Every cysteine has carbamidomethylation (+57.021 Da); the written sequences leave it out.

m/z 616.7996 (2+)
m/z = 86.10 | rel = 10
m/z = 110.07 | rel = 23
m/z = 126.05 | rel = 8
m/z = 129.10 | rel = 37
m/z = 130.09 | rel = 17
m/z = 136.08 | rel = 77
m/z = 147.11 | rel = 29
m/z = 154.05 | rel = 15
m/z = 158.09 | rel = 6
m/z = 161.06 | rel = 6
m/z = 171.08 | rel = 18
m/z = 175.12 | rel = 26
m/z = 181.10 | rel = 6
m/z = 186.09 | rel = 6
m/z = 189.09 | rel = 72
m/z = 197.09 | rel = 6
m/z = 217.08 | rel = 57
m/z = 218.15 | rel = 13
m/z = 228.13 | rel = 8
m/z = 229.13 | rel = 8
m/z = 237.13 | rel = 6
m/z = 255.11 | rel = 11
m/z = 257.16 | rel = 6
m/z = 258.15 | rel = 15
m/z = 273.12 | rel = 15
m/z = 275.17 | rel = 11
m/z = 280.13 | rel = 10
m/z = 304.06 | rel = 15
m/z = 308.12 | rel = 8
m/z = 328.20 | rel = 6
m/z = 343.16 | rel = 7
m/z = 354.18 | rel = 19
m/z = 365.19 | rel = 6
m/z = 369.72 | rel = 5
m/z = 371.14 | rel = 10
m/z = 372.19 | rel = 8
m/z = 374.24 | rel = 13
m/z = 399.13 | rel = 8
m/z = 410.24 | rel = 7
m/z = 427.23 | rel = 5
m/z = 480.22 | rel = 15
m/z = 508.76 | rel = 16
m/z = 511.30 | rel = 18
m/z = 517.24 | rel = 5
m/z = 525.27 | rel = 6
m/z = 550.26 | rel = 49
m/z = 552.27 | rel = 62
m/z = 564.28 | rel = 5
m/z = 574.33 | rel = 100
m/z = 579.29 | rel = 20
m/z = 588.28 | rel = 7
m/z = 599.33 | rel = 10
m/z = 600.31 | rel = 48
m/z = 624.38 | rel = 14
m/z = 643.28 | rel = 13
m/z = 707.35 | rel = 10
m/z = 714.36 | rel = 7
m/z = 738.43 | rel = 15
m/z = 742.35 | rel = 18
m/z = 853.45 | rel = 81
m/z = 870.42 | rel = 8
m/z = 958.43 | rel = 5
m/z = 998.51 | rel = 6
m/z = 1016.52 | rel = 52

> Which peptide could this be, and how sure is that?
SEYN(deam)NLHVQK (prob. 98%)

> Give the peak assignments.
[(86.10, "imm L/I"), (110.07, "imm H"), (129.10, "y1-H2O+"), (130.09, "y1-NH3+"), (136.08, "imm Y"), (147.11, "y1+"), (189.09, "a2+"), (217.08, "b2+"), (228.13, "internal-NL"), (237.13, "internal-HV"), (257.16, "y2-H2O+"), (258.15, "y2-NH3+"), (275.17, "y2+"), (343.16, "internal-N(deam)NL"), (365.19, "internal-NLH"), (369.72, "y6++"), (374.24, "y3+"), (427.23, "y7++"), (480.22, "internal-N(deam)NLH"), (508.76, "y8++"), (511.30, "y4+"), (564.28, "y9-H2O++"), (624.38, "y5+"), (738.43, "y6+"), (853.45, "y7+"), (958.43, "b8+"), (1016.52, "y8+")]